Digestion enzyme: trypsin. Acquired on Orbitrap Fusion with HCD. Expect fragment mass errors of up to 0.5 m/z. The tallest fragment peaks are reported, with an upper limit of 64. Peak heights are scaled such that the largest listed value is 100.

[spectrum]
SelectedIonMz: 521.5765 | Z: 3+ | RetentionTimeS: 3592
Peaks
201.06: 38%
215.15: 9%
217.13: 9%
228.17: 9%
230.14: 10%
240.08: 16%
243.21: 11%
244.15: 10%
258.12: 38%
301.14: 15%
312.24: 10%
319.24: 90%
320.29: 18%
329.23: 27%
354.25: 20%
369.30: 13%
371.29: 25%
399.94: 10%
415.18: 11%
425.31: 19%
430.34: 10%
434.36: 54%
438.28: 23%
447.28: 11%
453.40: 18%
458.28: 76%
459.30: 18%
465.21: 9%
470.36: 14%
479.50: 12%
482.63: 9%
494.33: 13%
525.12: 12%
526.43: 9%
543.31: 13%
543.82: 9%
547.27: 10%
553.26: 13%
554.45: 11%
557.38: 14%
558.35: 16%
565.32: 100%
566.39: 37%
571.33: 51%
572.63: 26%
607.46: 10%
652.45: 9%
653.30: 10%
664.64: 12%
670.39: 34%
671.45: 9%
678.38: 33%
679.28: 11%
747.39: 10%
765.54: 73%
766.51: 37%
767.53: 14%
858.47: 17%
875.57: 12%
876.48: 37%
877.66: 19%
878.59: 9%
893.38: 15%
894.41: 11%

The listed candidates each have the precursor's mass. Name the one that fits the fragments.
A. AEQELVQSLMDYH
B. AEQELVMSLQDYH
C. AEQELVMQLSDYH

The answer is A, AEQELVQSLMDYH. Tally of matched b and y ions: 14 for A, 11 for B and 11 for C.

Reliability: near certain
Fragment annotation: 201.06 b2+ | 301.14 a3+ or y2-H2O+ | 312.24 b3-NH3+ | 319.24 y2+ | 329.23 b3+ | 399.94 b7++ | 434.36 y3+ or b8-H2O++ | 447.28 y7++ | 458.28 b4+ | 459.30 b4+ M+1 | 543.31 a5+ | 547.27 y4-H2O+ | 553.26 y9++ or b5-H2O+ | 565.32 y4+ | 566.39 y4+ M+1 | 571.33 b5+ | 652.45 b6-H2O+ | 670.39 b6+ | 671.45 b6+ M+1 | 678.38 y5+ | 679.28 y5+ M+1 | 765.54 y6+ | 766.51 y6+ M+1 | 893.38 y7+ | 894.41 y7+ M+1